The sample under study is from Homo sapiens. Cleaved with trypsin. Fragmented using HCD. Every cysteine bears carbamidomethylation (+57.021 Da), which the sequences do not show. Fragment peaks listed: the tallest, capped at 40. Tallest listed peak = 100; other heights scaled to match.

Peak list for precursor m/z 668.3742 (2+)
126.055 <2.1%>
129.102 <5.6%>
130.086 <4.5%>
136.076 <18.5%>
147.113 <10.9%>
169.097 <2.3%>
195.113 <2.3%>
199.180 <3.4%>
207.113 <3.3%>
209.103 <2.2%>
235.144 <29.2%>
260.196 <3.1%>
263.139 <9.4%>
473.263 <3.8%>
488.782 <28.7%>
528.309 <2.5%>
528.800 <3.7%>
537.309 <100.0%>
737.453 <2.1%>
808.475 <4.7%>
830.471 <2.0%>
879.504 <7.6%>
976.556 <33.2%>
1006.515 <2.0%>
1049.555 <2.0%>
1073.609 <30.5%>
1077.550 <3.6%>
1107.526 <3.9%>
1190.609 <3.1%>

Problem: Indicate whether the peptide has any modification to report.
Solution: Modifications to report: none.

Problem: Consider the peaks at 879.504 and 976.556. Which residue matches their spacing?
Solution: The gap is 97.052, which matches proline (P), residue mass 97.053.

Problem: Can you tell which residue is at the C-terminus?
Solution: Lysine, written K.

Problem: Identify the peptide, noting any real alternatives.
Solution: YVPPAAGRYTIK
Estimated confidence: 0.99

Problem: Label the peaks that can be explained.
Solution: y1-H2O 129.102, y1-NH3 130.086, immonium Y 136.076, y1 147.113, int(PA) 169.097, int(PP) 195.113, a2 235.144, y2 260.196, b2 263.139, y9 2+ 488.782, y10-H2O 2+ 528.309, y10-NH3 2+ 528.800, y10 2+ 537.309, y8 879.504, y9 976.556, y10 1073.609

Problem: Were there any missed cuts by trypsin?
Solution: n = 1; after R8.

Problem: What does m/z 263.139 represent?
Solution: mz=263.139; ion=b2; description=the first 2 residues (YV), charge 1+

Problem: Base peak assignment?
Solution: m/z 537.309 represents y10 2+, namely the last 10 residues (PPAAGRYTIK), charge 2+.